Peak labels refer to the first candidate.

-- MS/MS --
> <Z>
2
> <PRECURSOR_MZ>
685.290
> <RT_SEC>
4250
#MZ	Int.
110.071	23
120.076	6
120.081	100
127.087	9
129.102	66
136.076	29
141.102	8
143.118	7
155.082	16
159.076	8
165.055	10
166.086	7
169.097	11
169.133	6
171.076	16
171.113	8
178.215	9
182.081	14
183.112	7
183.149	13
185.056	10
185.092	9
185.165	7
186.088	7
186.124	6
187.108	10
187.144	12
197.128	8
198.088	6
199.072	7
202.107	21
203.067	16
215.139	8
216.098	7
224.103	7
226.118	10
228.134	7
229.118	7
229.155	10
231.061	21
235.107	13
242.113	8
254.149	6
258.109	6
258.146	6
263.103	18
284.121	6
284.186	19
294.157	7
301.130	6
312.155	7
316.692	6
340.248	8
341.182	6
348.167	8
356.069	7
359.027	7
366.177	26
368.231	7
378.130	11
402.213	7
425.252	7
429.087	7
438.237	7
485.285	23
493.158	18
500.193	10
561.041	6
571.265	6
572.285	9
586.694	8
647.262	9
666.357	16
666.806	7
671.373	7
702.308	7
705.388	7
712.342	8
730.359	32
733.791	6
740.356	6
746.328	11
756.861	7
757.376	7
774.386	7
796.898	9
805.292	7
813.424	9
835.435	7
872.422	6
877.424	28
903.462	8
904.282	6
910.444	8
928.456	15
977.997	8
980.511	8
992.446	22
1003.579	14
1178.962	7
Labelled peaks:
368.231 y3 +HVI
425.252 y4 +G
572.285 y5 +M(+15.99)
730.359 y7 +GT
877.424 y8 +F
992.446 y9 +D
231.061 b2 +DD
378.130 b3 +F
493.158 b4 +D
666.357 y7-CH4SO
712.342 y7-H2O
813.424 y8-CH4SO
928.456 y9-CH4SO
203.067 a2
294.157 GHV internal
110.071 imm(H)
120.081 imm(F)
Possible peptides:
* DDFDFGTM(+15.99)GHVI [99%]
Molecular formula: C60H84N14O21S | Order taken from the database: G6-T7, H10-I12

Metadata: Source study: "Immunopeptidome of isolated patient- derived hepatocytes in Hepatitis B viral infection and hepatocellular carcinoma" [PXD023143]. The sample derives from Homo sapiens. No protease was used to prepare these peptides. Spectra were acquired by HCD fragmentation; the instrument was Orbitrap Fusion Lumos.